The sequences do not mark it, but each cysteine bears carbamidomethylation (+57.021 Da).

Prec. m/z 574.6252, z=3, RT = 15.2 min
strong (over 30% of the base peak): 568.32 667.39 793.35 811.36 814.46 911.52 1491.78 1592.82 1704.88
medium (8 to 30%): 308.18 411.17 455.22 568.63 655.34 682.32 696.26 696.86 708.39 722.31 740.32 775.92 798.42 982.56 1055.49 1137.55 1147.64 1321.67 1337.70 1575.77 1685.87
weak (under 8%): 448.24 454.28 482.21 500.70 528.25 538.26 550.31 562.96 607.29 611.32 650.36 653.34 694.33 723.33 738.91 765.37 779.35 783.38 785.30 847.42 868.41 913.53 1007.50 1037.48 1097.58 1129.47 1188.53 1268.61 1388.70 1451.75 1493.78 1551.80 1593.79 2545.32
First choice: ETVAHSDAPFVNHLGK
Reliability: near certain, 99%
Alternative assignments: n/a
Modified residues: none
Formula: C76H116N22O24
Calculated monoisotopic mass: 1720.8533 Da
Precursor error: +0.3 ppm
Explained intensity: 68%
Bonds covered: 13 of 15
From protein: NADH dehydrogenase [ubiquinone] 1 alpha subcomplex subunit 12 (AM587_10006796, W2LRD3)
Precursor neutral mass: 1720.854 Da
Assignments: 811.36 (b8), 793.35 (b8-H2O), 911.52 (y8), 568.32 (y5), 814.46 (y7), 667.39 (y6), 1491.78 (y14), 1592.82 (y15), 740.32 (b7), 1321.67 (y12), 722.31 (b7-H2O), 568.63 (prec-H2O^3), 982.56 (y9), 696.86 (y13^2), 1055.49 (b10), 411.17 (AHSD internal), 708.39 (PFVNHL internal), 1575.77 (b15), 538.26 (b5), 650.36 (y6-NH3), 454.28 (y4), 1097.58 (y10), 694.33 (b13-H2O^2), 607.29 (b6-H2O), 1037.48 (b10-H2O), 528.25 (b10^2)

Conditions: The specimen is from Phytophthora nicotianae. Conditions of this sample: material: zoospore flagella membrane fraction; time: zoospore stage; medium: V8 liquid medium, then 2% water agar for 7 days, zoospores released in water; extract: membrane-enriched (Mem-PER), SDS-PAGE gel band in-gel tryptic digest. The protease used was trypsin. Source instrument: timsTOF Pro.